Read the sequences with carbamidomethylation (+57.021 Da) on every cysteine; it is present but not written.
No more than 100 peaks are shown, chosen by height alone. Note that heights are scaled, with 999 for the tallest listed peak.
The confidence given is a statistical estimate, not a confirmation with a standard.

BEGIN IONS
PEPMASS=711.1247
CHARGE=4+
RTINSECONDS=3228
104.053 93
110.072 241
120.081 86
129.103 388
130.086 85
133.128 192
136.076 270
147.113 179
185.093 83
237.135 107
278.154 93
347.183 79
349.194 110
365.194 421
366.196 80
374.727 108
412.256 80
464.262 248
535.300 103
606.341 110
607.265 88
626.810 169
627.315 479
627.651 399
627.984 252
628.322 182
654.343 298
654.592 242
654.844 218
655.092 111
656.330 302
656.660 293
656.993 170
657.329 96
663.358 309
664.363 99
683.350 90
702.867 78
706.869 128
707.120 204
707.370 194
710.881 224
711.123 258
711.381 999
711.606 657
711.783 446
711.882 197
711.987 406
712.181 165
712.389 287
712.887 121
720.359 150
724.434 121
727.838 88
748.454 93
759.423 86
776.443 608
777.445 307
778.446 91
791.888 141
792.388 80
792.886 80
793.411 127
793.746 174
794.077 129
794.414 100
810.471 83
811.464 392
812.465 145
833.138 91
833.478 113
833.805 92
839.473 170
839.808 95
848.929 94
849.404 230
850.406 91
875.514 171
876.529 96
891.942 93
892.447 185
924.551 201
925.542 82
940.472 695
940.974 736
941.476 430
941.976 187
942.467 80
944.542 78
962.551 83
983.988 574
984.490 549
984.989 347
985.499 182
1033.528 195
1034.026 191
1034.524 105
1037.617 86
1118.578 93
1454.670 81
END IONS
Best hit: LNHVAAGLVSPSLKSDTSSKEIEEAMK [99%]
Modifications: none; Monoisotopic mass: 2840.4590 Da; Share of listed intensity explained: 69%
Fragment matches:
- y17++ 13C, 940.974
- y17++, 940.472
- b8+, 776.443
- y18++, 983.988
- y18++ 13C, 984.490
- y17+++, 627.315
- y17++ 13C2, 941.476
- b3+, 365.194
- y17+++ 13C, 627.651
- y1-H2O+, 129.103
- y18++ 13C2, 984.989
- b7+, 663.358
- b8+ 13C, 777.445
- y18+++, 656.330
- y25++++, 654.343
- y18+++ 13C, 656.660
- parent++++, 711.123
- y17+++ 13C2, 627.984
- b4+, 464.262
- y25++++ 13C, 654.592
- imm H, 110.072
- y7+, 849.404
- y25++++ 13C2, 654.844
- parent-NH3++++ 13C, 707.120
- y19++, 1033.528
- parent-NH3++++ 13C2, 707.370
- y19++ 13C, 1034.026
- y17++ 13C3, 941.976
- y16++ 13C, 892.447
- y18++ 13C3, 985.499
- y17+++ 13C3, 628.322
- y1+, 147.113
- y23+++ 13C, 793.746
- b9+, 875.514
- y18+++ 13C2, 656.993
- y11++, 626.810
- y6+, 720.359
- y14++, 791.888
- y23+++ 13C2, 794.077
- parent-NH3++++, 706.869
- y23+++, 793.411
- y25++++ 13C3, 655.092
- y3+, 349.194
- b6+, 606.341
- int HV, 237.135
- y19++ 13C2, 1034.524
- b5+, 535.300
- y23+++ 13C3, 794.414
- b7+ 13C, 664.363
- y18+++ 13C3, 657.329
- imm M, 104.053
- a8+, 748.454
- y21++, 1118.578
- y2+, 278.154
- y16++, 891.942
- y7+ 13C, 850.406
- b8+ 13C2, 778.446
- y13++, 727.838
- b8-NH3+, 759.423
- y1-NH3+, 130.086
- b10+, 962.551
- int SP, 185.093
- y13+, 1454.670
- y14++ 13C, 792.388
- b3+ 13C, 366.196
- y14++ 13C2, 792.886
- b3-H2O+, 347.183
- b10-H2O+, 944.542

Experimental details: Species: Homo sapiens. The sample: extract: whole proteome; method: triplex SILAC (light/medium/heavy), basic reversed-phase fractionation, Q Exactive; silac mix: light DMSO, medium lenalidomide 1 uM, heavy lenalidomide 10 uM; fraction: 12. Enzymatic digestion was performed using trypsin. Fragmentation type: HCD.